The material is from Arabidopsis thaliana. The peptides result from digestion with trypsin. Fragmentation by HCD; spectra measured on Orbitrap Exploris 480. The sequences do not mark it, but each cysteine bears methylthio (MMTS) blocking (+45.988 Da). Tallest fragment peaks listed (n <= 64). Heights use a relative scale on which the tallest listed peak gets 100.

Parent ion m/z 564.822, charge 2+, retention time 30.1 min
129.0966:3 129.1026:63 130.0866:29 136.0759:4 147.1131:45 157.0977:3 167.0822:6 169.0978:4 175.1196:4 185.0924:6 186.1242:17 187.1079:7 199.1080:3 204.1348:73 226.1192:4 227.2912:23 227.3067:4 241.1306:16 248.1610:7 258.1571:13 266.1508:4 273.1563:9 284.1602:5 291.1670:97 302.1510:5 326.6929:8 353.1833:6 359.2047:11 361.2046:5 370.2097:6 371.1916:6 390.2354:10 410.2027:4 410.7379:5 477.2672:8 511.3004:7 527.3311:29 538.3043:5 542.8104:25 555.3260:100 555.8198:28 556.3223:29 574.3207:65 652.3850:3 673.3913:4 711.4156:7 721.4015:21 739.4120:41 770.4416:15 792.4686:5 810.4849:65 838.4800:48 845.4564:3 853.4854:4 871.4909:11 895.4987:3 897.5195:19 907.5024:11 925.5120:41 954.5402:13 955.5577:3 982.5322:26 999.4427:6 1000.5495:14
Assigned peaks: 129.1026 y1-H2O+ | 130.0866 y1-NH3+ | 147.1131 y1+ | 157.0977 internal PS-CO | 167.0822 internal PS-H2O | 185.0924 internal PS | 186.1242 y2-H2O+ | 187.1079 y2-NH3+ | 199.1080 internal TP | 204.1348 y2+ | 241.1306 b2-NH3+ | 258.1571 b2+ | 266.1508 internal VPS-H2O | 273.1563 y3-H2O+ | 284.1602 internal VPS | 291.1670 y3+ | 326.6929 b6++ | 359.2047 b3+ | 361.2046 b7-H2O++ | 370.2097 b7++ | 371.1916 internal PSVS | 390.2354 y4+ | 410.7379 b8-H2O++ | 477.2672 y5+ | 527.3311 a5+ | 538.3043 b5-NH3+ | 555.3260 b5+ | 555.8198 precursor-H2O++ | 556.3223 precursor-H2O++ M+1 | 574.3207 y6+ | 652.3850 b6+ | 673.3913 y7+ | 711.4156 a7+ | 721.4015 b7-H2O+ | 739.4120 b7+ | 770.4416 y8+ | 810.4849 a8+ | 838.4800 b8+ | 853.4854 y9-H2O+ | 871.4909 y9+ | 897.5195 a9+ | 907.5024 b9-H2O+ | 925.5120 b9+ | 954.5402 a10+ | 982.5322 b10+
Candidate peptides:
1) TRTPVPSVSGK [very strong]
Formula: C48H85N15O16
Theoretical neutral mass: 1127.6299 Da
Share of listed intensity explained: 89%
Bond coverage: 9 of 10
Residues whose order the peaks leave open: T1-R2